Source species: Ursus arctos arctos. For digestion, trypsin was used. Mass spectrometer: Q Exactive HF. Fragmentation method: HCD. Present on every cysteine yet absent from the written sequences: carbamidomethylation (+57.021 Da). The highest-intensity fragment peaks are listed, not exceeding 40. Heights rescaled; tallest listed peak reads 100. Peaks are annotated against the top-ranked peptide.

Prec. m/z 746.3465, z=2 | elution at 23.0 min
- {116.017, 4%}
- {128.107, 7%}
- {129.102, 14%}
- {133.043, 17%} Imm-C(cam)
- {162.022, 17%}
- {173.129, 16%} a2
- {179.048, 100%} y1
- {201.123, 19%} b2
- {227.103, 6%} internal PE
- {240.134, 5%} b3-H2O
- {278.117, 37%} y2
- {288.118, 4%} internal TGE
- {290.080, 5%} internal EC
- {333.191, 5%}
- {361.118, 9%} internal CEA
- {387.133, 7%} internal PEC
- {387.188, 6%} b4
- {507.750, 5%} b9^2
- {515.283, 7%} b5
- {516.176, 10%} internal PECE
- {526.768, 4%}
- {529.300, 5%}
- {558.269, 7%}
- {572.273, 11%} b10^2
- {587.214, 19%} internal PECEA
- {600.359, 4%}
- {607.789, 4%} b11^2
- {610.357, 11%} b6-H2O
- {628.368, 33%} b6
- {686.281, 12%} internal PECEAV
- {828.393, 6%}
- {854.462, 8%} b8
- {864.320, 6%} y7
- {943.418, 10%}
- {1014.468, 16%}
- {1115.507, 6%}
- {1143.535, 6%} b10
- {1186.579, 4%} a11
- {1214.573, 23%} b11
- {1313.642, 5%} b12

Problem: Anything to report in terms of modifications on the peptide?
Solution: Nope.

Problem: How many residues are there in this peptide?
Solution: Peptide length = 13 residues.

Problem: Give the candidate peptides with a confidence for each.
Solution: VTGEKLPECEAVC
Match probability: 0.99